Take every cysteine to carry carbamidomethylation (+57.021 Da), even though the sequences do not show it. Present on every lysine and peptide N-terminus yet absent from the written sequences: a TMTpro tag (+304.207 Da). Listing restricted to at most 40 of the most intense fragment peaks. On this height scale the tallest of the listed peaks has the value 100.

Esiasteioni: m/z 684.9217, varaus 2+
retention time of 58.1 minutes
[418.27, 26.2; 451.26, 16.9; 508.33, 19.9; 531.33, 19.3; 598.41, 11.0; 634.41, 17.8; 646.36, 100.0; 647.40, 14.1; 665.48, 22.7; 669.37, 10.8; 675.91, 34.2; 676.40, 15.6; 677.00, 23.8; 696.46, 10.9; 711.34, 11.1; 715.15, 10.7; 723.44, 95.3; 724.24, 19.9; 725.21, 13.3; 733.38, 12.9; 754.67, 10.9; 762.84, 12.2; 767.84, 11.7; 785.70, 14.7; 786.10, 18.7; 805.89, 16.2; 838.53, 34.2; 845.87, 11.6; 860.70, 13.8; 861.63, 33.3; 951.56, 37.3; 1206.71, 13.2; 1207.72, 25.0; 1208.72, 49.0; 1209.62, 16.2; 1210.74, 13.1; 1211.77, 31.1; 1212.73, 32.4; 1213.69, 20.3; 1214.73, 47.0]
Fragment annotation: y1 +K 451.26, y2 +G 508.33, y4 +SQ 723.44, y5 +D 838.53, y6 +L 951.56, b1 +L 418.27, b2 +L 531.33, b3 +D 646.36, b4 +S 733.38, b5 +Q 861.63, prec-H2O^2+ 675.91, b3 13C 647.40, y4 13C 724.24
Suggested sequence: LLDSQGK (prob. 99%)
Mods: only the fixed ones
Calculated monoisotopic mass: 1367.8270 Da
Mass error: +1.4 ppm
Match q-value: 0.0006
Neutral mass: 1367.829 Da
Residues the ladder does not order: none

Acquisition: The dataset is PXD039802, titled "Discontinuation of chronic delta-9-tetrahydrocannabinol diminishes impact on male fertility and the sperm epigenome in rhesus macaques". The sample analysed here came from Macaca mulatta. Sample details: run type: fraction series; material: seminal fluid; mixed conditions: pre-THC, moderate THC, heavy THC and post-discontinuation samples plus pooled reference. The peptides result from digestion with trypsin. The instrument was Orbitrap Fusion. Fragment masses are of low resolution, good to about 0.5 m/z.